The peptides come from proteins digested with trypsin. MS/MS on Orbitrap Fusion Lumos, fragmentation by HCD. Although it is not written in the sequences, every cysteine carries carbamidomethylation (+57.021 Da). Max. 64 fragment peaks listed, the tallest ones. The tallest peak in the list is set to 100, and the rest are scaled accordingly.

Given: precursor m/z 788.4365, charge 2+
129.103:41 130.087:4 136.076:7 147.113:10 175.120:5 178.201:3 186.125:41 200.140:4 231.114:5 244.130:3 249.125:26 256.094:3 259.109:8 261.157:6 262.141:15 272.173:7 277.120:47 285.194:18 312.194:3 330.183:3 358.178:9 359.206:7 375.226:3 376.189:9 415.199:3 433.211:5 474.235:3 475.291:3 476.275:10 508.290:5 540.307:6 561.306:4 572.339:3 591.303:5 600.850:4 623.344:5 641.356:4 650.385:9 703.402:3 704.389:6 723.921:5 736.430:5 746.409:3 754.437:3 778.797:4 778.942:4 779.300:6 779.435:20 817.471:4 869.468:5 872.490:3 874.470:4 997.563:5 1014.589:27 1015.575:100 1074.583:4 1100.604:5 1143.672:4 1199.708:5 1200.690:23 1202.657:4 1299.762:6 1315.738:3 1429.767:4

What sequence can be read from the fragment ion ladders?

With a charge of 2+, the precursor at m/z 788.4365 amounts to 1574.858 Da as a neutral molecule.

For the y series, read from the C-terminus and start from water plus a proton (19.018):
y1 147.113: +128.095 = K
y2 262.141: +115.028 = tentatively D
y3 375.226: +113.085 = L/I
y4 476.275: +101.049 = T
y5 591.303: +115.028 = D
y6 704.389: +113.086 = L/I
y7 817.471: +113.082 = L/I
y9 1015.575: +198.104 = a gap that could be P + T
y10 1143.672: +128.097 = K
y11 1200.690: +57.018 = G
y12 1299.762: +99.072 = V
MH+ minus the last y ion: 276.10 = a gap that could be E + F

b series (read from the N-terminus; start 1.007, a proton):
b2 277.120: +276.113 = a gap that could be E + F
b3 376.189: +99.069 = V
b4 433.211: +57.022 = G
b5 561.306: +128.095 = K
b? 872.490: +311.184 = a stretch of undetermined residues
b? 1100.604: +228.114 = a gap that could be D + L/I, or E + V
b? 1429.767: +329.163 = a stretch of undetermined residues
From the last b ion to the whole peptide (MH+ - H2O): 128.09 = K

That gives (276.113 Da)VGK(198.104 Da)LLDTL(115.028 Da)K; these steps do not settle the rest. Leu and Ile weigh the same, so both are written L.

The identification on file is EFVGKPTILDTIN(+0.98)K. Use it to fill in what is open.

Gap 276.113 -> EF (276.111)
Gap 198.104 -> PT (198.100)
Gap 115.028 -> N(+0.98) (115.027)
Peptide mass: 1574.856 Da (calculated).

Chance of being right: 95%
Interpreted peaks: y1 = 147.113; y2 = 262.141; y3 = 375.226; y4 = 476.275; y5 = 591.303; y6 = 704.389; y7 = 817.471; y9 = 1015.575; y9^2 = 508.290; y10 = 1143.672; y10^2 = 572.339; y11 = 1200.690; y11^2 = 600.850; y12 = 1299.762; y12^2 = 650.385; y13^2 = 723.921; b2 = 277.120; b3 = 376.189; b4 = 433.211; b5 = 561.306; b8 = 872.490; b10 = 1100.604; b13 = 1429.767; y1-18 = 129.103; y1-17 = 130.087; y2-18 = 244.130; y9-18 = 997.563; b2-18 = 259.109; b3-18 = 358.178; b4-18 = 415.199; a2 = 249.125; prec-18^2 = 779.435; internal GK = 186.125; internal VGK = 285.194; internal PTI = 312.194; internal PTILD = 540.307; internal PTILDT = 641.356